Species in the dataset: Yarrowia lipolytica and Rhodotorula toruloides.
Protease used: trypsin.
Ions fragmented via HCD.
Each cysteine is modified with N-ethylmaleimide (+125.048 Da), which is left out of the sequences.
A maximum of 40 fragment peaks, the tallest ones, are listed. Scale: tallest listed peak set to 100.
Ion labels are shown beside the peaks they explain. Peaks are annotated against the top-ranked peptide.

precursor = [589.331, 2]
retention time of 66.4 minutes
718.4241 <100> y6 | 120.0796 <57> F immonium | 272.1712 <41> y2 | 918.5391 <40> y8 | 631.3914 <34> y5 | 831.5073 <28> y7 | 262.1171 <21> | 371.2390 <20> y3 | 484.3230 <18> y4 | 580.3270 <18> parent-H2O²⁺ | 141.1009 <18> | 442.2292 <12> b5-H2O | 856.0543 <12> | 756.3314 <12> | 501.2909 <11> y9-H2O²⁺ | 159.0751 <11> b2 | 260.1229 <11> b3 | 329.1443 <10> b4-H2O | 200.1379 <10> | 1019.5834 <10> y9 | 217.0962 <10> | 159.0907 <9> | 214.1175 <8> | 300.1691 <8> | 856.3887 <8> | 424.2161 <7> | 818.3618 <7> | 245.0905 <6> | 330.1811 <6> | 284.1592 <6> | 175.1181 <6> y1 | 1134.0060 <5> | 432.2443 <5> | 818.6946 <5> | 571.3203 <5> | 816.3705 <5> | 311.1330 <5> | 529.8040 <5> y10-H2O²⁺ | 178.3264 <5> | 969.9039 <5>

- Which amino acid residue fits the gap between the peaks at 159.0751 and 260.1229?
  The match is threonine (T): gap 101.0478, residue mass 101.0477.

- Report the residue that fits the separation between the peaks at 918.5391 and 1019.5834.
  The two peaks differ by 101.0443; this matches threonine (T), residue mass 101.0477.

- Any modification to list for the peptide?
  None to report.

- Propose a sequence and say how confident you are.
  TGTSLSFIVPR 99%

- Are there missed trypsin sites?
  Missed sites: 0.

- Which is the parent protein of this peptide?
  glutamate-5-semialdehyde dehydrogenase (Rt10032_c06g3001, A0A511KHQ6, Rhodotorula toruloides), residues 720 to 730; the same sequence is also encoded elsewhere (other genes: 3).

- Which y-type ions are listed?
  y1, y2, y3, y4, y5, y6, y7, y8 and y9.